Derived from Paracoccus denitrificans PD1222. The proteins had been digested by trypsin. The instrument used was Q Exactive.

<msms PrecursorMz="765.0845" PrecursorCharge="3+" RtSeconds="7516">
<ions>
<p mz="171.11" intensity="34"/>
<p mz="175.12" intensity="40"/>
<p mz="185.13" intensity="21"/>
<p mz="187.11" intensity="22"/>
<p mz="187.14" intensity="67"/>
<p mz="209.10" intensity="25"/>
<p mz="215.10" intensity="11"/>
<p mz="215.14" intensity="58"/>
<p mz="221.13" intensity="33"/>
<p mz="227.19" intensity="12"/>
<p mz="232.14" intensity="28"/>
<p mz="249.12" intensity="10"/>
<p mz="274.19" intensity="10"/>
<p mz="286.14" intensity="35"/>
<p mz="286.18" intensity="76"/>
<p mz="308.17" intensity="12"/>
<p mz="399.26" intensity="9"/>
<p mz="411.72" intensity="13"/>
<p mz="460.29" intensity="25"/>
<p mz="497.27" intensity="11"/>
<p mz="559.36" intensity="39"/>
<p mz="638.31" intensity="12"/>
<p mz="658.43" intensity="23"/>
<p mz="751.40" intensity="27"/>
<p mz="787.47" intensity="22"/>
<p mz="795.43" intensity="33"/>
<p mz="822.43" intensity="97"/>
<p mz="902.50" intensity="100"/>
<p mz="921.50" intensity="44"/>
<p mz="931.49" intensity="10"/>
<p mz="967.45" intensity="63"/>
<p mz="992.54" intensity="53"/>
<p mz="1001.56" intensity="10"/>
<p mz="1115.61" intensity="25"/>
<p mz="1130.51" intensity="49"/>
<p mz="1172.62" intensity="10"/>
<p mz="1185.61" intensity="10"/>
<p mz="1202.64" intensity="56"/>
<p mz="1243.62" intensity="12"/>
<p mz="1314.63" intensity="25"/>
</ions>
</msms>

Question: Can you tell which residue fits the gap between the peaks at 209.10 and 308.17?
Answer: They sit 99.07 apart, and that matches valine (V) (residue mass 99.07).

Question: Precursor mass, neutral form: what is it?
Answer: First m/z − 1.00728, then × 3: 2292.232 Da.

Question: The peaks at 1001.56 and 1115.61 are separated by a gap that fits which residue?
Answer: They sit 114.05 apart, and that matches asparagine (N) (residue mass 114.04).

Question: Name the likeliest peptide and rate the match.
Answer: AHVLC[Carbamidomethyl]GLAVAVSNVDEVVATIR (99%)

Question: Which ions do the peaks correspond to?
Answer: 171.11 = int. GL; 175.12 = y1; 185.13 = int. LA; 187.11 = int. VS; 187.14 = int. TI-CO; 209.10 = b2; 215.10 = int. VD; 215.14 = int. TI; 286.18 = int. ATI; 308.17 = b3; 411.72 = b8++; 460.29 = y4; 559.36 = y5; 638.31 = b6; 658.43 = y6; 751.40 = b7; 787.47 = y7; 822.43 = b8; 902.50 = y8; 921.50 = b9; 992.54 = b10; 1001.56 = y9; 1115.61 = y10; 1185.61 = y11-NH3; 1202.64 = y11

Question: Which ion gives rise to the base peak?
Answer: It is y8 at m/z 902.50: the last 8 residues (DEVVATIR), charge 1+.

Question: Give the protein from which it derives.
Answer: DNA gyrase subunit A (gyrA, A1B8T7), residues 394 to 415.

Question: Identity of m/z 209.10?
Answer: The ion observed at m/z 209.10 is b2. It represents the first 2 residues (AH), charge 1+.